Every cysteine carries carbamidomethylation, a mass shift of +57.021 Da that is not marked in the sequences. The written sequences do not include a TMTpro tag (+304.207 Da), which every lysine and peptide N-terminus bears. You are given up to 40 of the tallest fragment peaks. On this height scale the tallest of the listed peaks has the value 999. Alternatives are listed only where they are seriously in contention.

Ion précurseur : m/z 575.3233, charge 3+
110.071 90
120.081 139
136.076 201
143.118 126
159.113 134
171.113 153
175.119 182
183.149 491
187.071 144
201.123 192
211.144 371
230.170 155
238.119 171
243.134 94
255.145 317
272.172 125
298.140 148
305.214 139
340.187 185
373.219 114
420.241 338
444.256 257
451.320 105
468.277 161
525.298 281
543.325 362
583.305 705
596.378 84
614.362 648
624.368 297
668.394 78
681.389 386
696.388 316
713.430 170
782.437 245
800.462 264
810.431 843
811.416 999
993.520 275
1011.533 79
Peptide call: DYIDISVAVATPR
Confidence in the match: almost certain
Modifications: only the fixed ones
Formula: C71[13C]7H127N17[15N]2O24
Bond coverage: 12 of 12
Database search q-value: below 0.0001
Taxon: Homo sapiens
Order taken from the database: none
Assigned peaks:
* 811.42 = b4
* 583.31 = b2
* 614.36 = y6
* 543.33 = y5
* 420.24 = b1
* 255.15 = y2-NH3
* 696.39 = b3
* 993.52 = b6-H2O
* 800.46 = y8
* 444.26 = y4
* 136.08 = Imm-Y
* 201.12 = internal-IS
* 175.12 = y1
* 713.43 = y7
* 171.11 = internal-VA
* 305.21 = cleaved tag
* 143.12 = internal-VA-CO
* 272.17 = y2
* 373.22 = y3
* 1011.53 = b6
* 668.39 = a3

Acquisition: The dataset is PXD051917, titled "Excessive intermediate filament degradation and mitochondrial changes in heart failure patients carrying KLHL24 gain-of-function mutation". Sample organism: Homo sapiens. Peptides were produced with trypsin as the protease. Fragmentation by HCD; spectra measured on Orbitrap Exploris 480.